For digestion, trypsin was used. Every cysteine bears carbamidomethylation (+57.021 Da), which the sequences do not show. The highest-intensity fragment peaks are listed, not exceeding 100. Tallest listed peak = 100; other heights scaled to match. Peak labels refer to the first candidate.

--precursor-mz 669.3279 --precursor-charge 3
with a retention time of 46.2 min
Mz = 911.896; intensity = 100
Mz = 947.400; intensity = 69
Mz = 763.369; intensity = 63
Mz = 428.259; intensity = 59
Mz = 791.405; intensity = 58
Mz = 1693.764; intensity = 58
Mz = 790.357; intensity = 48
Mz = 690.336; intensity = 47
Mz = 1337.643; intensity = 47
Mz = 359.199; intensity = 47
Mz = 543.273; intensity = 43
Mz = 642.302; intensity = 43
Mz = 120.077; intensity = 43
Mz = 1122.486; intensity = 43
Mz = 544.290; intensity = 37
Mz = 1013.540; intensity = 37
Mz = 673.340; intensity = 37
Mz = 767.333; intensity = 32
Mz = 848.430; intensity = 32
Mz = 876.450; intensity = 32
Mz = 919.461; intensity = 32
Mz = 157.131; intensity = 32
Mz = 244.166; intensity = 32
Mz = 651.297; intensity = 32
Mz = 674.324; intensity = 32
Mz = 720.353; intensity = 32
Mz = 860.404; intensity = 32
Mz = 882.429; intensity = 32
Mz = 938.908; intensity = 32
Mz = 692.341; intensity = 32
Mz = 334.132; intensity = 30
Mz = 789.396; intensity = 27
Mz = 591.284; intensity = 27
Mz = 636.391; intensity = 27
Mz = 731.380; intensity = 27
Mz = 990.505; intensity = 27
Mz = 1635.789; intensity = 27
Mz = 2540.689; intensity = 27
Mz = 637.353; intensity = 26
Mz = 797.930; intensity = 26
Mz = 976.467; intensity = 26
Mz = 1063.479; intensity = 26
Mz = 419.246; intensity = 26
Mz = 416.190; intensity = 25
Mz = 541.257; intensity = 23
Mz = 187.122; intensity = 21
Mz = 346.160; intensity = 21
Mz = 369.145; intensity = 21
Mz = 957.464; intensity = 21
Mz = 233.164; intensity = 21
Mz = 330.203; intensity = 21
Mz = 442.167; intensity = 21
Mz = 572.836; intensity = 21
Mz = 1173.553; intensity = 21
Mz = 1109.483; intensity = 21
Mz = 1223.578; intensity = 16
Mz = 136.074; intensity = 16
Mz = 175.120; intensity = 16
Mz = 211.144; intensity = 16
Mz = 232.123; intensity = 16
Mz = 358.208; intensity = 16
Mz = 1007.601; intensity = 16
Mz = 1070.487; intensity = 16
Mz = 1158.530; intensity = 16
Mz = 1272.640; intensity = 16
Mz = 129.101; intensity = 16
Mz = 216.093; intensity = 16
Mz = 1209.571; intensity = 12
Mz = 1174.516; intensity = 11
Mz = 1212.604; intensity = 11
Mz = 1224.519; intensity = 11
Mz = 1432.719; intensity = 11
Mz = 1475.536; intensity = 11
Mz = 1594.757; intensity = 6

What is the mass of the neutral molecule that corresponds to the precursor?
Result 2004.962 Da; calc: (m/z − 1.00728) × 3.

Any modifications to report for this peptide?
No, nothing to report.

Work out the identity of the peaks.
y(1) +R: 175.120
y(3) +ML: 419.246
y(5) +GD: 591.284
y(6) +T: 692.341
y(7) +A: 763.369
y(8) +L: 876.450
y(9) +H: 1013.540
y(10) +C: 1173.553
y(11) +V: 1272.640
y(13)++ +FC: 790.357
y(14) +N: 1693.764
y(6)-H2O: 674.324
b(8)-NH3: 976.467
a(2): 157.131

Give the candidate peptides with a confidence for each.
LAKNFCVCHLATGDMLR [0.99]
Apparently also in the isolation window: SPLKPLPLEEQVEWNPK (3+, m/z 668.69): y(2) 244.166, y(3) 358.208, y(4) 544.290, y(5) 673.340, y(9) 1158.530